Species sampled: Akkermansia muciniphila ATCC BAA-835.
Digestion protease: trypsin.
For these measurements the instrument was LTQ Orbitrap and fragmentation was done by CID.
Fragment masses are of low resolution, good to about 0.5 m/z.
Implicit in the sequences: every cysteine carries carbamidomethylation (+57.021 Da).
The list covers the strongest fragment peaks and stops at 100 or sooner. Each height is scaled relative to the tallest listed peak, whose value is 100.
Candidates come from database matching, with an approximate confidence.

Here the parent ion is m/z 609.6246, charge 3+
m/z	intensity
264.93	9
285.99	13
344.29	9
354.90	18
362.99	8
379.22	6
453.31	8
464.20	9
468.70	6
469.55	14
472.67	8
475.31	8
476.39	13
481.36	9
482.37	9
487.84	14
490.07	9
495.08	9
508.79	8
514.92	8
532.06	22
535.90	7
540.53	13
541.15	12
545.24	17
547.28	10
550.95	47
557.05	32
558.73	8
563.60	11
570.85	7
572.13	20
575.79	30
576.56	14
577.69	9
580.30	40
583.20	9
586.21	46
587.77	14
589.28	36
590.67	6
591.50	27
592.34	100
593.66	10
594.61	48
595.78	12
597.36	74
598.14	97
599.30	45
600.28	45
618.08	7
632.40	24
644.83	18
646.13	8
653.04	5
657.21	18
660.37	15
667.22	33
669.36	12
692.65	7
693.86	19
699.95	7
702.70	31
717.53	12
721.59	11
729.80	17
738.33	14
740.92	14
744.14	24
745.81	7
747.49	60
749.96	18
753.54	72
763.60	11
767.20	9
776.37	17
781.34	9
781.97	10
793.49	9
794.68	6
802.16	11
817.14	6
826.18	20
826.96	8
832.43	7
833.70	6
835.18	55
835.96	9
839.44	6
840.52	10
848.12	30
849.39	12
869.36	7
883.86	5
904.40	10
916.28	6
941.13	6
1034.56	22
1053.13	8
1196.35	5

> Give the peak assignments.
475.31 -> y4 | 660.37 -> y6 +NA | 747.49 -> y7 +S | 1034.56 -> y10 +GET | 646.13 -> y12 2+ +KQ | 702.70 -> y13 2+ +N | 753.54 -> y14 2+ +T | 835.18 -> y15 2+ +Y | 557.05 -> y15 3+ | 586.21 -> y16 3+ +S | 793.49 -> b7 | 541.15 -> b10 2+ +GET | 740.92 -> b14 2+ | 776.37 -> b15 2+ or b7-NH3

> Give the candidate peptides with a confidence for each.
ASYTNKQGETSNAQAEK - probable, 95%

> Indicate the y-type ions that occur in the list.
y4, y6, y7, y10, y12, y13, y14, y15 and y16.